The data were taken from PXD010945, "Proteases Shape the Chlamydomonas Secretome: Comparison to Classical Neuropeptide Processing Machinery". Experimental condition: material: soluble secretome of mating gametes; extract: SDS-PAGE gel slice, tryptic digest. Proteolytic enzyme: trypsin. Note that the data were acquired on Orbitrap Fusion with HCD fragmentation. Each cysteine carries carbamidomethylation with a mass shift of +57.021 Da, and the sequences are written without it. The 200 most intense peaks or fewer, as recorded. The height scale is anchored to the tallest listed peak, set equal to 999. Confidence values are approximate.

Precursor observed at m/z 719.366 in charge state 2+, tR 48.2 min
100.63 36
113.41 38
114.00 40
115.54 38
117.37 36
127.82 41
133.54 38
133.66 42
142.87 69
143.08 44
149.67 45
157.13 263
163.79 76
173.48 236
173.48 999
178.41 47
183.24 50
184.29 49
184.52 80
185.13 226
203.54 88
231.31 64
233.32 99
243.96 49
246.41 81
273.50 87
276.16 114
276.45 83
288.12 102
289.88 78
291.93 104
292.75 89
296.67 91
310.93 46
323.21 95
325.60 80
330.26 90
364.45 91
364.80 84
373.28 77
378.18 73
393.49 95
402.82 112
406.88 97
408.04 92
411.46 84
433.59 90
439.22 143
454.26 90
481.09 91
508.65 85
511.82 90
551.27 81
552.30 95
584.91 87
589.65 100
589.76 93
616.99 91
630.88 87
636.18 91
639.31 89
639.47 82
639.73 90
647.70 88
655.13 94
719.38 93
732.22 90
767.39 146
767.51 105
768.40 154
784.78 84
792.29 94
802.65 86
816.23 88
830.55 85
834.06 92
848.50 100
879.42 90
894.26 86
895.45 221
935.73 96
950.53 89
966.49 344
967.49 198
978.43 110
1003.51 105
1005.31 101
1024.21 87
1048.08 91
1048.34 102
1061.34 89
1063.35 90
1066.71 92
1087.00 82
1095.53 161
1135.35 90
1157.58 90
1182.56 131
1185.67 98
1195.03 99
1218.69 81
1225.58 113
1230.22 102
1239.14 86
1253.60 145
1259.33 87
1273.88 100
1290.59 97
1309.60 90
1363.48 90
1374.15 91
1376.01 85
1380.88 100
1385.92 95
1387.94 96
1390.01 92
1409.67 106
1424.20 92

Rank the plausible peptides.
LAASEAQSQLYEK 99%

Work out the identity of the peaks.
966.49 [y8], 157.13 [a2], 185.13 [b2], 895.45 [y7], 967.49 [y8 13C], 1095.53 [y9], 767.39 [y6], 1253.60 [y11], 439.22 [y3], 1182.56 [y10], 276.16 [y2], 552.30 [y4]

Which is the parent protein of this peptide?
Outer dynein arm protein 1 (ODA1, A8JF70), residues 382 to 394.

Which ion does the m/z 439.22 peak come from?
You are looking at y3 at m/z 439.22, which corresponds to the last 3 residues (YEK), charge 1+.